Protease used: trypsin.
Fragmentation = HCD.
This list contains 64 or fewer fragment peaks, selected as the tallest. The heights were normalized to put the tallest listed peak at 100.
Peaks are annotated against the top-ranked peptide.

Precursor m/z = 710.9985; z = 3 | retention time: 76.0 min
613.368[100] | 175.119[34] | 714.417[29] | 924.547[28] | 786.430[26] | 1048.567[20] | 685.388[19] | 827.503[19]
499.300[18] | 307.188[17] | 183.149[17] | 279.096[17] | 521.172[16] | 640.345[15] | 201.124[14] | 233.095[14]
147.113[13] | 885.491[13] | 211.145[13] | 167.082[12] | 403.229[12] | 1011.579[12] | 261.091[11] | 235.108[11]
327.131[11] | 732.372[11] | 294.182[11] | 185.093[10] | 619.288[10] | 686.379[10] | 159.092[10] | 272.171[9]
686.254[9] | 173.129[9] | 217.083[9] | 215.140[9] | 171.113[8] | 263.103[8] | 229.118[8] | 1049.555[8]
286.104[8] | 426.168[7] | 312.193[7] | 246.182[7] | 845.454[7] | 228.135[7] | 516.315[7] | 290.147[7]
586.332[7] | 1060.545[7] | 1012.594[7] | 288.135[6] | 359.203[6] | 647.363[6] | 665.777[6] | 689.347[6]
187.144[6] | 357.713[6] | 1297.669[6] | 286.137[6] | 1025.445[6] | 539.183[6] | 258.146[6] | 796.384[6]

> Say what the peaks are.
167.082,internal SP-H2O
175.119,y1
183.149,internal PL-CO
185.093,internal SP
187.144,internal LT-CO
201.124,internal ID-CO
211.145,internal PL
215.140,internal LT
217.083,internal TD
229.118,internal ID
233.095,a2
235.108,internal DF-CO
261.091,b2
263.103,internal DF
279.096,internal YD
290.147,y2
294.182,internal PLT-H2O
307.188,y5^2
312.193,internal PLT
357.713,y6^2
403.229,y3
426.168,internal YDF
516.315,y4
521.172,b4-H2O
539.183,b4
613.368,y5
686.254,b5
714.417,y6
827.503,y7
924.547,y8
1011.579,y9
1297.669,y12-NH3

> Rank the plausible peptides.
EMYDFMSTDSPLTPIIDR (0.99)

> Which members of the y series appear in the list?
y1, y2, y3, y4, y5, y6, y7, y8 and y9.

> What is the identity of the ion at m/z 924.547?
Ion y8 is the peak at m/z 924.547: the last 8 residues (PLTPIIDR), charge 1+.

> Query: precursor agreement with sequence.
Error +4.1 ppm vs. calculated m/z 710.9956.

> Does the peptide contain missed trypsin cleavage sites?
No site was missed.